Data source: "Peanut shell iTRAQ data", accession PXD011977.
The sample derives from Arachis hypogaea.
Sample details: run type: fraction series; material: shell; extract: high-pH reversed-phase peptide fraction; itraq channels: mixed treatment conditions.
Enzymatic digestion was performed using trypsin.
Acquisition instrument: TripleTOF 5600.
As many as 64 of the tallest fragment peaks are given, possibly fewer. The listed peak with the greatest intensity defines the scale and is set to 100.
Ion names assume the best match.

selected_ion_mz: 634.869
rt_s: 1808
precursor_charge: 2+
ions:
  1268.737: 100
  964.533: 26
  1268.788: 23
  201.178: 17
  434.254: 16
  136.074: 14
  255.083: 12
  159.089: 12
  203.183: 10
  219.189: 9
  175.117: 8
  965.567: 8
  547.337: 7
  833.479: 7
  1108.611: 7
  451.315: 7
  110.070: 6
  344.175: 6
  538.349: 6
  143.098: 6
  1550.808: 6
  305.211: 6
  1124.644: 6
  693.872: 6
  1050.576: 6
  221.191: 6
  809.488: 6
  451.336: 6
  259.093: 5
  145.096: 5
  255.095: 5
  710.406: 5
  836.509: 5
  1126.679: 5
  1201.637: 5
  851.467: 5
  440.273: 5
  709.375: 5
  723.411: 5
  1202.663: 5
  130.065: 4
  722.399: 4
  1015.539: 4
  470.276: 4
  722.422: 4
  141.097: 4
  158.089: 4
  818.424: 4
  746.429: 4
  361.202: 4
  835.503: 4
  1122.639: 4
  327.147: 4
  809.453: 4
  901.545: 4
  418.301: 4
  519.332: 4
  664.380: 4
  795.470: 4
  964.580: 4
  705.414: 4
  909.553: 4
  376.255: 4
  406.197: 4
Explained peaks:
ion	m/z
immonium Y	136.074
immonium W	159.089
y1	175.117
intact tag	305.211
y2-NH3	344.175
y2	361.202
b1	434.254
b2	547.337
b3	710.406
y5	722.399
precursor	1268.737
Leading candidate: (itraq8)-EIYVVWR
Assignment confidence: 95%
Mods: an iTRAQ 8-plex tag on the N-terminus
Monoisotopic mass: 1267.7232 Da
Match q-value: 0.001
Residues the ladder does not order: none